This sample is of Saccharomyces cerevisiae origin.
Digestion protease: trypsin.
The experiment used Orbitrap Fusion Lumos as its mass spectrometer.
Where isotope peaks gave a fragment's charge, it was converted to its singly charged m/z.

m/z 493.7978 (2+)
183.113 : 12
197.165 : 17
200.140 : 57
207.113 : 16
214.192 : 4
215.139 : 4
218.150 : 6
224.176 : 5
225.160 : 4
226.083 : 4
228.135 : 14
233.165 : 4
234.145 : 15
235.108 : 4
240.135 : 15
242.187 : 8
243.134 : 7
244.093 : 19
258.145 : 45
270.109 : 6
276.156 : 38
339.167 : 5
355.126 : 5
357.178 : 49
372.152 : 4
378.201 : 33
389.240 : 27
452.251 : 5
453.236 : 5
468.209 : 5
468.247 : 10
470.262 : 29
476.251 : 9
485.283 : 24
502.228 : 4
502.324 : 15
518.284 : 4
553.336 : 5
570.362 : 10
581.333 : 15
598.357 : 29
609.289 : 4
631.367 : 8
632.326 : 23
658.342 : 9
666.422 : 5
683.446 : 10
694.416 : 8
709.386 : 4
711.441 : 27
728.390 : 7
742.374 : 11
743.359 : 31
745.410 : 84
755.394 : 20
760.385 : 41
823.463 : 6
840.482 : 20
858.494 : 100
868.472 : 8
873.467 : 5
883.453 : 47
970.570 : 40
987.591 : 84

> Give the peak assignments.
y2 276.156
y3 389.240
y4 502.324
y5 631.367
y6 745.410
y7 858.494
b2 242.187
b5 598.357
b6 711.441
b7 840.482
y2-18 258.145
y6-17 728.390
b2-18 224.176
b2-17 225.160
b4-17 468.247
b5-17 581.333
b6-17 694.416
b7-17 823.463
a2 214.192
a5 570.362
a6 683.446
LN-28 internal 200.140
EL-28 internal 215.139
NE-18 internal 226.083
LN internal 228.135
EL internal 243.134
NE internal 244.093
LNE-18 internal 339.167
LNE internal 357.178
LNEL internal 470.262

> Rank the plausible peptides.
KLNELIEK [0.99]

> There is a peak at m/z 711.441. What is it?
m/z 711.441 is labelled b6, which refers to the first 6 residues (KLNELI), charge 1+.

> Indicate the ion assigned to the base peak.
The peak at m/z 858.494 comes from y7, that is, the last 7 residues (LNELIEK), charge 1+.